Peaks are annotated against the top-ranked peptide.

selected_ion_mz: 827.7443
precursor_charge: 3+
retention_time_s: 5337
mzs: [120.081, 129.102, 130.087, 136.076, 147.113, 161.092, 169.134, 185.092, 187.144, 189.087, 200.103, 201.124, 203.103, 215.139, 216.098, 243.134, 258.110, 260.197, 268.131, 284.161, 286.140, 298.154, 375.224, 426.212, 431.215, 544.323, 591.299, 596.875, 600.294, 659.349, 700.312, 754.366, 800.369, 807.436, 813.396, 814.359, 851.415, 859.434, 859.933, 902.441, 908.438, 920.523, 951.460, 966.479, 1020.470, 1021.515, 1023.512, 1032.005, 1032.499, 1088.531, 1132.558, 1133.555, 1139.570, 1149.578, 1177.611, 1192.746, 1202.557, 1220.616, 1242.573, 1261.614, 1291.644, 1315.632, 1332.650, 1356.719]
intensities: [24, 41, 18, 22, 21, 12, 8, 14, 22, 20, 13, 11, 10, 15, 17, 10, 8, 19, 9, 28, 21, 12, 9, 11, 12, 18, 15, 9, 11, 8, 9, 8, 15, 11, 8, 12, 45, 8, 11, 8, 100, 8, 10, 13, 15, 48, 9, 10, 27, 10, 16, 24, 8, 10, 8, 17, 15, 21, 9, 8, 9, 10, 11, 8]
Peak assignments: 147.113 = y1 +K, 260.197 = y2 +L, 375.224 = y3 +D, 591.299 = y5 +TD, 754.366 = y6 +Y, 851.415 = y7 +P, 426.212 = y7^2, 908.438 = y8 +G, 1021.515 = y9 +L, 1149.578 = y10 +Q, 1220.616 = y11 +A, 189.087 = b2 +TS, 431.215 = b4 +LE, 1020.470 = b9, 1133.555 = b10 +L, 1261.614 = b11 +Q, 1332.650 = b12 +A, 129.102 = y1-H2O, 130.087 = y1-NH3, 1132.558 = y10-NH3, 284.161 = b3-H2O, 1315.632 = b12-NH3, 161.092 = a2, 200.103 = internal QA, 201.124 = internal SL, 215.139 = internal LE-CO, 216.098 = internal QS, 243.134 = internal LE, 258.110 = internal EQ, 136.076 = imm. Y
Ranking:
  TSLEQSMKDLQAQLGPYTDDLK	99%
Calculated monoisotopic mass: 2480.2105 Da; Mass error: +0.2 ppm; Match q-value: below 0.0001; Source protein: Apolipoprotein A-IV (A0A8C4DD04); Location: 196-217; Order taken from the database: T1-S2, L3-E4, Q5-D9, T18-D19

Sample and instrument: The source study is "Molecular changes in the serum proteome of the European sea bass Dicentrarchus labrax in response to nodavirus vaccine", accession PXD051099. Species of origin: Dicentrarchus labrax. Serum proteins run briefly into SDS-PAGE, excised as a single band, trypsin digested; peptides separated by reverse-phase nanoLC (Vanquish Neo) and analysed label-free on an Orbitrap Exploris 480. The proteins underwent trypsin digestion. Instrument | Orbitrap Exploris 480.